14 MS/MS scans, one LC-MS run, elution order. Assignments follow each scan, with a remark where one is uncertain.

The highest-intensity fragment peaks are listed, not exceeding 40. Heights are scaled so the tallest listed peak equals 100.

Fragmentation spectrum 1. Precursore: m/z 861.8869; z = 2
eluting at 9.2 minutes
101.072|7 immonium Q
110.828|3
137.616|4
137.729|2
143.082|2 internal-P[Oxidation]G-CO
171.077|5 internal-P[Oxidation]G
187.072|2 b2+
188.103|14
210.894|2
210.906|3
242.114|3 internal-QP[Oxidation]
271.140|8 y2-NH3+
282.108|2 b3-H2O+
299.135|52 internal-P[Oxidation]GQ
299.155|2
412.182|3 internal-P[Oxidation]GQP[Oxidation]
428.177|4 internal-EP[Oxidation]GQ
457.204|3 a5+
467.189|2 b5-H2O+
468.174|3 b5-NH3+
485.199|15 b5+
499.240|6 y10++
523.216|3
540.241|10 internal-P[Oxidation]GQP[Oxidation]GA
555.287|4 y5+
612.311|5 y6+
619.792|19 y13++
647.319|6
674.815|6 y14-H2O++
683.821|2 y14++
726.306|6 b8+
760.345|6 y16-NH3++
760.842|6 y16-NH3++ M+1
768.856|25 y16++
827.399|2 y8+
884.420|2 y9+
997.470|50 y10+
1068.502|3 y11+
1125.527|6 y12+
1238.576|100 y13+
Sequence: GEP[Oxidation]GQP[Oxidation]GAP[Oxidation]GSQGPP[Oxidation]GP[Oxidation]R (tentative, 55%); alternatively GEP[Oxidation]GQP[Oxidation]GAP[Oxidation]GSQGP[Oxidation]P[Oxidation]GPR (doubtful, 15%)
Same sequence; the site is what is uncertain.
Neutral mass: 1721.759 Da

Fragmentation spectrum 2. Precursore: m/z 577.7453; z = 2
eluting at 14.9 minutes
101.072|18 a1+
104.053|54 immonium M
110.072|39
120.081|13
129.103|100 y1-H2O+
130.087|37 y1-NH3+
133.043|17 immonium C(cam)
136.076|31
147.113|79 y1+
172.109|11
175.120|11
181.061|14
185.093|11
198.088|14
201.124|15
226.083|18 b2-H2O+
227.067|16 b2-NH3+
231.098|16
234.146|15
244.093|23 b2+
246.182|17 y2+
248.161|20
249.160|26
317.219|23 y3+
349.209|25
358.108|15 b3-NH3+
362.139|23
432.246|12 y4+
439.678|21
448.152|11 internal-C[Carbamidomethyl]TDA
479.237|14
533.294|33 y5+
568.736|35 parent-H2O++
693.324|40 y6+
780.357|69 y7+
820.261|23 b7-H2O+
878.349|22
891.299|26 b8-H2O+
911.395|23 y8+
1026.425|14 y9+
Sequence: QDMSC[Carbamidomethyl]TDAVK (confident, 99%)
Modifications: carbamidomethylation on C5
Theoretical neutral mass: 1153.4744 Da
Precursor error: +1.5 ppm
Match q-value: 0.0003
Neutral mass: 1153.476 Da
Termini: one end was not made by the enzyme

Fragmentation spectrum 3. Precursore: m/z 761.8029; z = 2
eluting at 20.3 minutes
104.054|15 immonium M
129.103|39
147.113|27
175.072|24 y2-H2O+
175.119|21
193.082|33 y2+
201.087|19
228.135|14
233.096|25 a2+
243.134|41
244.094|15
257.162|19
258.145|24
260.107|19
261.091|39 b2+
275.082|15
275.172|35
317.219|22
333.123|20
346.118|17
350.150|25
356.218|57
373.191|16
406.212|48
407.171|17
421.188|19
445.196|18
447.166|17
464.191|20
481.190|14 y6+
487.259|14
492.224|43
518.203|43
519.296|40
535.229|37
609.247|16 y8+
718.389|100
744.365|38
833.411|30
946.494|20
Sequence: METSSTNYGAGSGSSS (fairly confident, 85%)
Modifications: none
Theoretical neutral mass: 1521.5889 Da
Precursor error: +1.5 ppm
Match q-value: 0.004
Neutral mass: 1521.591 Da
Termini: one end was not made by the enzyme

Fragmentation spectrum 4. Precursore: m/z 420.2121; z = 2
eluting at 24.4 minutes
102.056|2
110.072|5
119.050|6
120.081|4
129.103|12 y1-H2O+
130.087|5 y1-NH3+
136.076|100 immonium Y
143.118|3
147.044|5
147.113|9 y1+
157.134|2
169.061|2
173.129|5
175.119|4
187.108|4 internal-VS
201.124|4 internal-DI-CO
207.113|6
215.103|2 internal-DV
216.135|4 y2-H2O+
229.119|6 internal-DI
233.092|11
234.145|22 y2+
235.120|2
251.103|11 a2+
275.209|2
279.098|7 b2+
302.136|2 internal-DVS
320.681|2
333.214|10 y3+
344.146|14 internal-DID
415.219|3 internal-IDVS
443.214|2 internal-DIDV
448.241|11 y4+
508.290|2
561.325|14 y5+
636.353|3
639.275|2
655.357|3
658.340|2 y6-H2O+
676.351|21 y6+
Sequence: YDIDVSK (confident, 99%)
Modifications: none
Theoretical neutral mass: 838.4072 Da
Precursor error: +2.9 ppm
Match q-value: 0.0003
Neutral mass: 838.410 Da
Termini: one end was not made by the enzyme

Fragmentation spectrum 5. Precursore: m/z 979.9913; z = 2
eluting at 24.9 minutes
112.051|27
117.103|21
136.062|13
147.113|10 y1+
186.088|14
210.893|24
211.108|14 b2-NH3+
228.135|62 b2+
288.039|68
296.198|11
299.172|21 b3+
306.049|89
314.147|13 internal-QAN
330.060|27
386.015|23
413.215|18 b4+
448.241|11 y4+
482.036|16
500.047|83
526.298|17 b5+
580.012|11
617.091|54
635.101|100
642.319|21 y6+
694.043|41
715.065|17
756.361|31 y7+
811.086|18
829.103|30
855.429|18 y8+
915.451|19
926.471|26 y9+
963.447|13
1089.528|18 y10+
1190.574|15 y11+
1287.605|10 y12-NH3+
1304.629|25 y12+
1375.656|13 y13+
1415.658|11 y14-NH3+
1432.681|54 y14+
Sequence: VQANLGANTYAVNGHAETK at M+1 (confident, 99%)
Modifications: none
Theoretical neutral mass: 1956.9654 Da
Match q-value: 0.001
Neutral mass: 1957.968 Da (M+1 peak)

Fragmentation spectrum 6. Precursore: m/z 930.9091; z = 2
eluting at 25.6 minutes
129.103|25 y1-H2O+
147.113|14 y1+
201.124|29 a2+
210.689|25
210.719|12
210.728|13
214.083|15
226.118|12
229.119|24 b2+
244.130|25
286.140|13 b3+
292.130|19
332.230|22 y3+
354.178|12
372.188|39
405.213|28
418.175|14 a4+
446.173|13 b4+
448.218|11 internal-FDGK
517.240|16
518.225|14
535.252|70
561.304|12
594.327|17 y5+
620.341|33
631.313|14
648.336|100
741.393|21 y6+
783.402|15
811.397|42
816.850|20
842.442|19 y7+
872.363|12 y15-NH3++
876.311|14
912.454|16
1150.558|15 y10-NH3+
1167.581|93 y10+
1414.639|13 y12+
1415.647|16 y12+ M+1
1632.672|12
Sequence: VEGC[Carbamidomethyl]SC[Carbamidomethyl]PNNTFFDGKK at M+1 (confident, 99%)
Modifications: carbamidomethylation on C4 and carbamidomethylation on C6
Theoretical neutral mass: 1858.7978 Da
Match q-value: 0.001
Neutral mass: 1859.804 Da (M+1 peak)

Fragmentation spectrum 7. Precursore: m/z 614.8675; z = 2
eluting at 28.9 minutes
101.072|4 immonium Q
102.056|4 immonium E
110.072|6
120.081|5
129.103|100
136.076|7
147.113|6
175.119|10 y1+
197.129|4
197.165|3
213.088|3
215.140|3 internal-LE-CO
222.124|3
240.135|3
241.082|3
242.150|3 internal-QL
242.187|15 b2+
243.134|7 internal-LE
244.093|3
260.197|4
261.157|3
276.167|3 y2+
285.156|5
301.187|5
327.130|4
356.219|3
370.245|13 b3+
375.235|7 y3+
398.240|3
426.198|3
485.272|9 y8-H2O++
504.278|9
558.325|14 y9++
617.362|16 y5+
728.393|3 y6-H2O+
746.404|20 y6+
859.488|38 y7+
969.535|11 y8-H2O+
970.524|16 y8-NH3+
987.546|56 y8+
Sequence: IKQLEVE[Methyl]VTR (tentative, 45%); alternatively IKQLE[Methyl]VEVTR (doubtful, 15%)
Same sequence; the site is what is uncertain.
Neutral mass: 1227.720 Da

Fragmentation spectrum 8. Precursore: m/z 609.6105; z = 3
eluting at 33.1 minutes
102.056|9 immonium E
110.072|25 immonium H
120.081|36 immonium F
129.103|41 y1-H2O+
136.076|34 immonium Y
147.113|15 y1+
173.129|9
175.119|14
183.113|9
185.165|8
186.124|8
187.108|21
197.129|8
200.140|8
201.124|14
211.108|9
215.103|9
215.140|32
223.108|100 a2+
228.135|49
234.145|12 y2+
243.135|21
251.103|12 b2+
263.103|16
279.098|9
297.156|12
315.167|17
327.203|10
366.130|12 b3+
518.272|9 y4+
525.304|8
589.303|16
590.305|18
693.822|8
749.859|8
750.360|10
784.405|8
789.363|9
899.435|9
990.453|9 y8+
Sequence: SYDVEDKDLEDHFSK (fairly confident, 90%)
Modifications: none
Theoretical neutral mass: 1825.8006 Da
Precursor error: +4.9 ppm
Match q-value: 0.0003
Neutral mass: 1825.810 Da
Termini: one end was not made by the enzyme

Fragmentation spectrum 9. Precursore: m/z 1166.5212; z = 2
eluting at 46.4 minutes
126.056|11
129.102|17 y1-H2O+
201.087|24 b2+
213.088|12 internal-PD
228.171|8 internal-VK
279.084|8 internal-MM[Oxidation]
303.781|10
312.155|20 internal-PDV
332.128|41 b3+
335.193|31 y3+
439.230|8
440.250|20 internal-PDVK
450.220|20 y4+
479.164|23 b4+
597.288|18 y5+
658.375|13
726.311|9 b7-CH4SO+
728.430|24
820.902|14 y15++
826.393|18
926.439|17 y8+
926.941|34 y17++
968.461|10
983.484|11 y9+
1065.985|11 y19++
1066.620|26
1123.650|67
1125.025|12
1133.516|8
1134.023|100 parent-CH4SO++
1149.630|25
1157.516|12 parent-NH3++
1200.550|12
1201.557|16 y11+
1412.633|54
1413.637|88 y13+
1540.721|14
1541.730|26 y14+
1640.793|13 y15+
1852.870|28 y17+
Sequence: AEMM[Oxidation]PDVKPDMSGVTQ[Deamidated]FDSTK at M+1 (fairly confident, 85%)
Modifications: oxidation on M4 and deamidation on Q16
Theoretical neutral mass: 2330.0116 Da
Neutral mass: 2331.028 Da (M+1 peak)

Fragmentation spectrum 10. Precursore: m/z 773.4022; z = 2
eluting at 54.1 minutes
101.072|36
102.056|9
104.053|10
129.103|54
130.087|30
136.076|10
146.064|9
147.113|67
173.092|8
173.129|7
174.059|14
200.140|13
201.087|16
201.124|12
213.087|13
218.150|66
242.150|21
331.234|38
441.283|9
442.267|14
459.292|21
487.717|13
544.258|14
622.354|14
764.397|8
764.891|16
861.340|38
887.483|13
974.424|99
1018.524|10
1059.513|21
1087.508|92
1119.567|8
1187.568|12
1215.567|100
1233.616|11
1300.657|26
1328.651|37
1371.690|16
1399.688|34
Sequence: unidentified
Neutral mass: 1544.790 Da

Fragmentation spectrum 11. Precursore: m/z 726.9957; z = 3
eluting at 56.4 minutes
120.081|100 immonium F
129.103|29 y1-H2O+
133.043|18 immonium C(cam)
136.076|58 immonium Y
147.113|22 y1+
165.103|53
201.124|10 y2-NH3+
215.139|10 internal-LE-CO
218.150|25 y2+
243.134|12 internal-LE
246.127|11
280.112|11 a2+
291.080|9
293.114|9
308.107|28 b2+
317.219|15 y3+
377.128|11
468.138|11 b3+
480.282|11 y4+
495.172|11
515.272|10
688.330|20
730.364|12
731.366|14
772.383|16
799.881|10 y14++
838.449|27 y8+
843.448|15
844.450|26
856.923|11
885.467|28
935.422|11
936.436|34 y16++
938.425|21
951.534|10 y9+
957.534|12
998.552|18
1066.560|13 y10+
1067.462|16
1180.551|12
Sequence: FC[Carbamidomethyl]C[Carbamidomethyl]LEC[Carbamidomethyl]DKDLGGMLYVAK (confident, 99%)
Modifications: carbamidomethylation on C2, carbamidomethylation on C3 and carbamidomethylation on C6
Theoretical neutral mass: 2177.9618 Da
Precursor error: +1.6 ppm
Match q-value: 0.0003
Neutral mass: 2177.965 Da
Termini: one end was not made by the enzyme

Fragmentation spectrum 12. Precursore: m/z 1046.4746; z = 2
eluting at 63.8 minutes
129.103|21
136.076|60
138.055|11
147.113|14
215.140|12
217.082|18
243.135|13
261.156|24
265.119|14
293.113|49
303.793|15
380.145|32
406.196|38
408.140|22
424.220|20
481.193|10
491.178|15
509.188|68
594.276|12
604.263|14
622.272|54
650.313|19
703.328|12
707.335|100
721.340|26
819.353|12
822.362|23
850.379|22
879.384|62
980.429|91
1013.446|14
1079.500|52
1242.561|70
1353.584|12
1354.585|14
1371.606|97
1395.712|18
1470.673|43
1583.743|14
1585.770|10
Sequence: unassigned
Neutral mass: 2090.935 Da

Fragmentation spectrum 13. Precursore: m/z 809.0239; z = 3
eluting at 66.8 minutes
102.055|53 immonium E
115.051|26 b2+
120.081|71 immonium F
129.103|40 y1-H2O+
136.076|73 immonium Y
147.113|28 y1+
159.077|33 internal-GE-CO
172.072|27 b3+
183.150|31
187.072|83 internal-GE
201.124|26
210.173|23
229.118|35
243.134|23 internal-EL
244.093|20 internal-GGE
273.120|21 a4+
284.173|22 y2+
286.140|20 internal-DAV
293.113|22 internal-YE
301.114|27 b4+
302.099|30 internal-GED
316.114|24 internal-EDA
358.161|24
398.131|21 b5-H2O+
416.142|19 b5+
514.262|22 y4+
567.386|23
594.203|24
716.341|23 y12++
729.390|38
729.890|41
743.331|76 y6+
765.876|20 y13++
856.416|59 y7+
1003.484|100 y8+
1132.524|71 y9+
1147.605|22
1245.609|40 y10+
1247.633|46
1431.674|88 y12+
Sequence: GGGEDYEDAVGELEFLNDETHK at M+1 (confident, 99%)
Modifications: none
Theoretical neutral mass: 2423.0401 Da
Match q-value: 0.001
Neutral mass: 2424.050 Da (M+1 peak)

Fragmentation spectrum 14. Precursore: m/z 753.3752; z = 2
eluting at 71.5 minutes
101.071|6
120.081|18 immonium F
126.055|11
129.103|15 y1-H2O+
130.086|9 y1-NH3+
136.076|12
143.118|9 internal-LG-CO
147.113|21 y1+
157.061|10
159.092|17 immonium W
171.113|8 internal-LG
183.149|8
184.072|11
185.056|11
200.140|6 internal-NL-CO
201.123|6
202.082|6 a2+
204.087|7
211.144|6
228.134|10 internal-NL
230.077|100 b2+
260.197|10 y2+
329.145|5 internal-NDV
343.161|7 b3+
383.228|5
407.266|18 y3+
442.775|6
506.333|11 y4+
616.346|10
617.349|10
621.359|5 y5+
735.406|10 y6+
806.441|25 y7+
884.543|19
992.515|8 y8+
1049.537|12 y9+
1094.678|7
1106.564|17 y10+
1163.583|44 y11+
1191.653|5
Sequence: N[Deamidated]NLGGGWANDVFIK (tentative, 55%); alternatively NN[Deamidated]LGGGWANDVFIK (tentative, 45%)
Same sequence; the site is what is uncertain.
Neutral mass: 1504.736 Da

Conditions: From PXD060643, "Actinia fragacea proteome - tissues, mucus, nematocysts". Taxon: Actinia fragacea. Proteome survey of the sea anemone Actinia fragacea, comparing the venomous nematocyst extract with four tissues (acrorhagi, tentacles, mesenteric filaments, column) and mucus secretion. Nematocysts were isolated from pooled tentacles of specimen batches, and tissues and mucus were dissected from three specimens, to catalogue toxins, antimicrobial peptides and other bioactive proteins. Conditions of this sample: extract: SDT buffer protein extract, trypsin digest. Protein digestion was performed with trypsin. Peptides were fragmented with HCD and the spectra were recorded on Q Exactive HF.